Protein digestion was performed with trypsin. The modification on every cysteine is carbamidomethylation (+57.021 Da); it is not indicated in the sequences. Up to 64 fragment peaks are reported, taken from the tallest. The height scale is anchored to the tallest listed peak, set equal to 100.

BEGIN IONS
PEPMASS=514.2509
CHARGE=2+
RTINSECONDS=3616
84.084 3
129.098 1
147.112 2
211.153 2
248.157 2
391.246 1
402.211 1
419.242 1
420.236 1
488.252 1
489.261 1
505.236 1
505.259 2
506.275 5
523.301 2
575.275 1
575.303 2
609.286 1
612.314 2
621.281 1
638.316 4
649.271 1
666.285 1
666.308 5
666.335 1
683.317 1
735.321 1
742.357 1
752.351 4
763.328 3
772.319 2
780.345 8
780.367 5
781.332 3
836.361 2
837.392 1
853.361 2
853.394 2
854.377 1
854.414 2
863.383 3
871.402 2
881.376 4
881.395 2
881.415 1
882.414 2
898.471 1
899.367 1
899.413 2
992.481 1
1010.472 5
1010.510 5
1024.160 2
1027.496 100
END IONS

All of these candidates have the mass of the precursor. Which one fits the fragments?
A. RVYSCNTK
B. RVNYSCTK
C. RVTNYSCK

RVYSCNTK (A). The counts of b and y ions that match are 9 for A, 6 for B and 4 for C.

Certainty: confident
Peak identities: y1 147.11, y2 248.16, a3 391.25, b3-NH3 402.21, b3 419.24, b4-H2O 488.25, b4 506.28, b5-NH3 649.27, b5 666.31, a6 752.35, b6-NH3 763.33, y6 772.32, b6 780.35, y7-H2O 853.39, y7-NH3 854.38, b7-H2O 863.38, y7 871.40, b7 881.40, precursor 1027.50